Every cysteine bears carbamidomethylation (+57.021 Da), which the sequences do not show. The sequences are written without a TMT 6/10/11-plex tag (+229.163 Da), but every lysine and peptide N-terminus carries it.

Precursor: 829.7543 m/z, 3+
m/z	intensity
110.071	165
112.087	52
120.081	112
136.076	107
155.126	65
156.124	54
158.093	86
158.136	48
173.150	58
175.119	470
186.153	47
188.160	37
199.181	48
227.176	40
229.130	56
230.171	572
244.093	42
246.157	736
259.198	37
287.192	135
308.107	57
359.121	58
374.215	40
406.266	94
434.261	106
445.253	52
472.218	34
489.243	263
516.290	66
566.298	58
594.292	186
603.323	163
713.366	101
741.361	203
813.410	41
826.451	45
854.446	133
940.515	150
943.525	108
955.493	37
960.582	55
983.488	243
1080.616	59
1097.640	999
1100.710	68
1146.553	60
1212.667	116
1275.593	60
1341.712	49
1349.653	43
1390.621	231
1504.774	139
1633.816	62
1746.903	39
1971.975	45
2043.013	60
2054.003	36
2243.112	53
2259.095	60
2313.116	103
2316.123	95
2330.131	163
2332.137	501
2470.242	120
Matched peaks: y1 (175.12), y2 (246.16), y3 (374.22), y4 (445.25), y5 (516.29), y6 (603.32), y7 (960.58), y8 (1097.64), y9 (1212.67), y10 (1341.71), y11 (1504.77), y12 (1633.82), y13 (1746.90), y15 (2054.00), b1 (287.19), b2 (434.26), b3 (594.29), b4 (741.36), b5 (854.45), b6 (983.49), b7 (1146.55), b8 (1275.59), b9 (1390.62), b12 (1971.98), b13 (2043.01), y1-NH3 (158.09), y2-NH3 (229.13), y8-NH3 (1080.62), a1 (259.20), a2 (406.27), a3 (566.30), a4 (713.37), a5 (826.45), a6 (955.49), int FC (308.11), imm(H) (110.07), imm(R-NH3) (112.09), imm(F) (120.08), imm(Y) (136.08), intact tag (230.17)
Likeliest peptide: GFCFLEYEDHKSAAQAR (confident)
Error: -0.3 ppm; Share of listed intensity explained: 73%; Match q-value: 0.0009; Protein: Heterogeneous nuclear ribonucleoprotein R (HNRNPR, O43390); Location: 290-306; Species: Homo sapiens

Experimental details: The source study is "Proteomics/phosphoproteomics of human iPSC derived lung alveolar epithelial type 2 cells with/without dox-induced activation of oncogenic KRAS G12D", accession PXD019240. The sample originates from Homo sapiens. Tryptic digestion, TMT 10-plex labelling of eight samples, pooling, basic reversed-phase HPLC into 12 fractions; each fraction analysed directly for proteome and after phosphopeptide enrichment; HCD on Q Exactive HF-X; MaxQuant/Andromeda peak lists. Sample conditions: strain: iPSC line with NKX2-1 GFP and SFTPC tdTomato reporters; material: iPSC-derived alveolar epithelial type 2 cells; genotype: doxycycline-inducible KRAS G12D in AAVS1; extract: whole proteome; tmt mix: doxycycline vs vehicle. Cleavage enzyme: trypsin. Acquisition was done on Q Exactive HF-X. The peak lists were processed by MaxQuant, which moves fragments of known charge to their 1+ m/z.